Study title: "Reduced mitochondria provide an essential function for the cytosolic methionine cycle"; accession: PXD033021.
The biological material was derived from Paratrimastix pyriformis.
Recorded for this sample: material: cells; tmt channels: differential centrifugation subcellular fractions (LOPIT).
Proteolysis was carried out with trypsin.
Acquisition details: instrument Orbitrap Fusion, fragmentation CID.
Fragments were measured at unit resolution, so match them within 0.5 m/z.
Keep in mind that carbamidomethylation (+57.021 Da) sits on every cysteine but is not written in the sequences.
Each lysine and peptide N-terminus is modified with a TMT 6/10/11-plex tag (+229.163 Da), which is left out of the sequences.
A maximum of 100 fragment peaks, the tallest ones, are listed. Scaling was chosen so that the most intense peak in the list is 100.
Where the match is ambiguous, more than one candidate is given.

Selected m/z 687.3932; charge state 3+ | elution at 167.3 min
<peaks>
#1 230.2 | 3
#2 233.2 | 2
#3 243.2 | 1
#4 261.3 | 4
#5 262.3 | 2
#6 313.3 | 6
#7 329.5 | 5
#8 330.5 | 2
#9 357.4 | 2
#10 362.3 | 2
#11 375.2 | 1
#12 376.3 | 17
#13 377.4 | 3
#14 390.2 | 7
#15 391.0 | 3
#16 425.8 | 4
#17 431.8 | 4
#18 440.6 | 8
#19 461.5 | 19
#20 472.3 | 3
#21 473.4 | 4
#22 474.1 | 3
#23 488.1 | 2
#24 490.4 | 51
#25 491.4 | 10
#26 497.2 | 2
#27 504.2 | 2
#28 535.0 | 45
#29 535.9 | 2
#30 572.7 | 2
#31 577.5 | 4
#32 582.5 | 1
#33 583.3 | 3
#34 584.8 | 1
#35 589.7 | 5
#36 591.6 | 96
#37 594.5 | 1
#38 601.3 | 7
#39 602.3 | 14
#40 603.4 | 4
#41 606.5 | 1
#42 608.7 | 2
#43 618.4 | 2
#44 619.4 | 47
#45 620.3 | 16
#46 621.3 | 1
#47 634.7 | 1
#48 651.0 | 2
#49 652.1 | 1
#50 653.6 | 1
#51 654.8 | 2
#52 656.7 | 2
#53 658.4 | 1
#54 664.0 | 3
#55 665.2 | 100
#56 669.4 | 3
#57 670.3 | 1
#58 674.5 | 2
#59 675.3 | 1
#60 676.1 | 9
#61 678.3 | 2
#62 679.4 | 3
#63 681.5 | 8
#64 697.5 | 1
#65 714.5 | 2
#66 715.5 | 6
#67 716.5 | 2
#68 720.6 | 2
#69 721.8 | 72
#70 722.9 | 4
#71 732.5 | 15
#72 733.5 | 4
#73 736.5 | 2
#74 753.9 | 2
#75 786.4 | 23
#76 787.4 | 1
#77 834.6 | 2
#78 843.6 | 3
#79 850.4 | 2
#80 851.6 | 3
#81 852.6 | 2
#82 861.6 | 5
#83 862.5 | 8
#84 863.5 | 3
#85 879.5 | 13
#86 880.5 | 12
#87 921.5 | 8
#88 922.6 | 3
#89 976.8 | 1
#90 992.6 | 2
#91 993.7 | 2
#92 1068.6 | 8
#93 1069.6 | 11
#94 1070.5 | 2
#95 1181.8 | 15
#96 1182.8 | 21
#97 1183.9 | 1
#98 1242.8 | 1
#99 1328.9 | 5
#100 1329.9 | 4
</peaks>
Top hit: VPYFNAFIFLENK - 99%
Cleavages seen: 7 of 12
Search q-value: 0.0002
From protein: H/ACA ribonucleoprotein complex subunit (PAPYR_1175, A0ABQ8USB6)
Protein positions: 66-78
Observed mass: 2059.158 Da
Peak assignments: 376.3: y1; 490.4: y2; 619.4: y3; 732.5: y4; 879.5: y5; 440.6: y5(2+); 992.6: y6; 921.5: b6; 461.5: b6(2+); 1068.6: b7; 535.0: b7(2+); 1181.8: b8; 591.6: b8(2+); 1328.9: b9; 665.2: b9(2+); 721.8: b10(2+); 786.4: b11(2+); 473.4: y2-NH3; 601.3: y3-H2O; 602.3: y3-NH3; 714.5: y4-H2O; 715.5: y4-NH3; 861.6: y5-H2O; 862.5: y5-NH3; 681.5: precursor-H2O(3+); 377.4: y1 13C; 491.4: y2 13C; 603.4: y3-NH3 13C; 620.3: y3 13C; 716.5: y4-NH3 13C; 733.5: y4 13C; 863.5: y5-NH3 13C; 922.6: b6 13C; 1329.9: b9 13C